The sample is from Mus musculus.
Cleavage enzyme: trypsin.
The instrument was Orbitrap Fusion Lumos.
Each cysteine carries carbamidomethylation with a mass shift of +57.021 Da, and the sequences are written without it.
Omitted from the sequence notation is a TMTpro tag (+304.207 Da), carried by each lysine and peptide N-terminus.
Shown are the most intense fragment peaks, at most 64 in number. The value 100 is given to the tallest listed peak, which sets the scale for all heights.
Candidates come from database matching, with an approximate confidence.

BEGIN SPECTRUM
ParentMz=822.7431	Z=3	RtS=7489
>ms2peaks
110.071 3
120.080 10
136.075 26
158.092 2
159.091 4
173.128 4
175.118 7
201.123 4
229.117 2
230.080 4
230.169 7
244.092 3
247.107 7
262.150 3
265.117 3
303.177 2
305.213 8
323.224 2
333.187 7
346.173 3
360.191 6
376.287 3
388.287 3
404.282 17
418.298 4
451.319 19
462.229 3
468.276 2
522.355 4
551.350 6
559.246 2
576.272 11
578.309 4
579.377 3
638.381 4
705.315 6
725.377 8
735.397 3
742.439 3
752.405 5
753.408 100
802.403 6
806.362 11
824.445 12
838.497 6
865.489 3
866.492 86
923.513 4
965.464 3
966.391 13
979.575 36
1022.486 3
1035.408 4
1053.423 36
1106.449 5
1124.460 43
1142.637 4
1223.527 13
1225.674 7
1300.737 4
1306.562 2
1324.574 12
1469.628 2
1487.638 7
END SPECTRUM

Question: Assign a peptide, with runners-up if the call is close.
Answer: {"VFSDIIYTVASCTENEASR": 0.99}

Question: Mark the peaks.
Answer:
  120.080 F immonium
  136.075 Y immonium
  158.092 y1-NH3
  173.128 internal TV-CO
  175.118 y1
  201.123 internal TV
  229.117 internal DI
  244.092 internal EN
  247.107 internal YT-H2O
  262.150 y2
  265.117 internal YT
  305.213 intact tag
  333.187 y3
  376.287 a1
  404.282 b1
  462.229 y4
  551.350 b2
  559.246 y5-NH3
  576.272 y5
  638.381 b3
  705.315 y6
  735.397 b4-H2O
  753.408 b4
  806.362 y7
  838.497 a5
  866.492 b5
  966.391 y8
  979.575 b6
  1035.408 y9-H2O
  1053.423 y9
  1106.449 y10-H2O
  1124.460 y10
  1142.637 b7
  1223.527 y11
  1225.674 b8-H2O
  1306.562 y12-H2O
  1324.574 y12
  1469.628 y13-H2O
  1487.638 y13